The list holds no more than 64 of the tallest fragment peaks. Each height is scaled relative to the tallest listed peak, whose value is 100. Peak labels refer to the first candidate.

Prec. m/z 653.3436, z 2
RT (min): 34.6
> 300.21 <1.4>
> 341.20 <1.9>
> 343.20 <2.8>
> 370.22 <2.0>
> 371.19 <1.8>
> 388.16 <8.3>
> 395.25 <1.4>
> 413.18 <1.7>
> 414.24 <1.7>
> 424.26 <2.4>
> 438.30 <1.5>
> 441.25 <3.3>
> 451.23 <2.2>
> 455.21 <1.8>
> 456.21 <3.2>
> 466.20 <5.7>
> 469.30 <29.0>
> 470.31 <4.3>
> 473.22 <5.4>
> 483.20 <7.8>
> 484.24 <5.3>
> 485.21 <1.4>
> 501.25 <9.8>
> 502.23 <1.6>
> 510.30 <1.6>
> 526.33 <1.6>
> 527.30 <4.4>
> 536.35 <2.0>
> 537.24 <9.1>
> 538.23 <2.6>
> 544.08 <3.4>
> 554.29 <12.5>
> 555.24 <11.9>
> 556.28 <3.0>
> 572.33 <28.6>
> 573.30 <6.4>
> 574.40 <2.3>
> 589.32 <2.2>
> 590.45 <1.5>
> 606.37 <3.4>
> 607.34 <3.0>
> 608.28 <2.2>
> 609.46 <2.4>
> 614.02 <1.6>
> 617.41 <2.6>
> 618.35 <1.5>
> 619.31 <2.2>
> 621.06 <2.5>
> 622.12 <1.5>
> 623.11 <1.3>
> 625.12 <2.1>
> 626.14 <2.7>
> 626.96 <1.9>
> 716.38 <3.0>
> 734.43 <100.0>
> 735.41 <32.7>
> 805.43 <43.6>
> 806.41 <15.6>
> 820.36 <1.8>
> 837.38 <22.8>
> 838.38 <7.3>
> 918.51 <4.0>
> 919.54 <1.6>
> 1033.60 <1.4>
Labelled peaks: b4 at 388.16, y4 at 469.30, y4 13C at 470.31, a5 at 473.22, b5-H2O at 483.20, b5 at 501.25, b5 13C at 502.23, b6-H2O at 554.29, b6 at 572.33, b6 13C at 573.30, y7-H2O at 716.38, y7 at 734.43, y7 13C at 735.41, y8 at 805.43, y8 13C at 806.41, b9 at 837.38, b9 13C at 838.38, y9 at 918.51, y9 13C at 919.54
Top candidate: ASNDIAPPAPPQK - secure, 99%
Modifications: none; Molecular formula: C57H92N16O19; Theoretical neutral mass: 1304.6725 Da; Bonds covered: 4 of 12; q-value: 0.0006; Protein: Uncharacterized protein (TCDM_09798, V5BDQ3); Location: 11-23; Species: Trypanosoma cruzi; Neutral mass: 1304.673 Da; Order not shown by the fragments: A1-D4, P7-A9, P10-K13

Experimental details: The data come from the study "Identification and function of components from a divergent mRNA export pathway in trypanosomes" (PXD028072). The sample analysed here came from Trypanosoma cruzi Dm28c. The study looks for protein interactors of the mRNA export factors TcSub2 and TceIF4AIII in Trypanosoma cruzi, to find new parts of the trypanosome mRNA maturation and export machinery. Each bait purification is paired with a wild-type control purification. Experimental condition: strain: Dm28c; treatment: pull-down bait TcSub2. Proteins were subjected to digestion with trypsin. The mass spectrometer was LTQ Orbitrap XL ETD. The fragment scans are low resolution (about ±0.5 m/z).